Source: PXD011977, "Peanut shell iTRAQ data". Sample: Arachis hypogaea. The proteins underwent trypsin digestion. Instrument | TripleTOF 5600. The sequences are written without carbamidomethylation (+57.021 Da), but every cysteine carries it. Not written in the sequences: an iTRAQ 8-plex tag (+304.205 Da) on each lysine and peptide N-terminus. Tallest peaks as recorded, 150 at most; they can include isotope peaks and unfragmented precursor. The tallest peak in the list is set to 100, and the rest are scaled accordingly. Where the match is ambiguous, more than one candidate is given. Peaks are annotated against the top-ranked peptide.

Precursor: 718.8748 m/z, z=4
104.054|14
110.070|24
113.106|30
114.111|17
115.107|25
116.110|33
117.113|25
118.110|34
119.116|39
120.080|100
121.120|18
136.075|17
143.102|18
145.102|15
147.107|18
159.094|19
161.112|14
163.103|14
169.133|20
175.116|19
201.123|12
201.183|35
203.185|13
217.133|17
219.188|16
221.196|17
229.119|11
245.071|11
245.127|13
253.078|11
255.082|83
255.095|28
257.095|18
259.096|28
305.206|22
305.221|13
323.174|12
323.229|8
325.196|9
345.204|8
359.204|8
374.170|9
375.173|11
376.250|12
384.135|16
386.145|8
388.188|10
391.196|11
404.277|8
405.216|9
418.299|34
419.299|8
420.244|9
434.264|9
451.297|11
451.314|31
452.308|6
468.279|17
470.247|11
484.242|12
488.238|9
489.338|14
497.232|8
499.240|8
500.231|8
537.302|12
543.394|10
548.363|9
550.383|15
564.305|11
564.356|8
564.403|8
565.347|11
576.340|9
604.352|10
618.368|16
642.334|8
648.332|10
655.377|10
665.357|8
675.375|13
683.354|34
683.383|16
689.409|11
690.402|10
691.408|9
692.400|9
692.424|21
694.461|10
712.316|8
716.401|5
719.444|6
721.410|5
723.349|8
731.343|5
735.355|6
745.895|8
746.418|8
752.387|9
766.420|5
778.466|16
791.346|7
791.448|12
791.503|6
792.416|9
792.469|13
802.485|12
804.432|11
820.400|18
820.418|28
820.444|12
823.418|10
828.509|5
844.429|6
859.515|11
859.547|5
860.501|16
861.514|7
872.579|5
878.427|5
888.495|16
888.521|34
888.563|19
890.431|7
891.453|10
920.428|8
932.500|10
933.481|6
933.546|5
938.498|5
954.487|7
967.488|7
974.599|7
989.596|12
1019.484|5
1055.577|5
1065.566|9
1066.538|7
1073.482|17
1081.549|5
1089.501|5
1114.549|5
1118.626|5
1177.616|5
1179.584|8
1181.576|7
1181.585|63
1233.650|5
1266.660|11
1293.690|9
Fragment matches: 175.116: y1 | 564.356: y4 | 692.400: y5 | 888.521: y7 | 989.596: y8 | 1118.626: y9 | 1233.650: y10 | 468.279: b1 | 683.354: b3 | 820.418: b4 | 967.488: b5 | 484.242: b5(2+) | 1066.538: b6 | 1181.585: b7 | 675.375: y5-NH3 | 537.302: b2-H2O | 665.357: b3-H2O | 745.895: b10-H2O(2+) | 655.377: a3 | 391.196: VQY internal | 104.054: imm M | 110.070: imm H | 136.075: imm Y | 113.106: reporter | 114.111: reporter | 115.107: reporter | 116.110: reporter | 117.113: reporter | 118.110: reporter | 119.116: reporter | 121.120: reporter
Interpretation: YSQHFVDLLTMDETPVQYLLR
ID confidence: almost certain
Modified residues: only the fixed ones; Elemental formula: C124[13C]7H202N31[15N]O38S; Explained intensity: 28%; Cleavages seen: 13 of 20; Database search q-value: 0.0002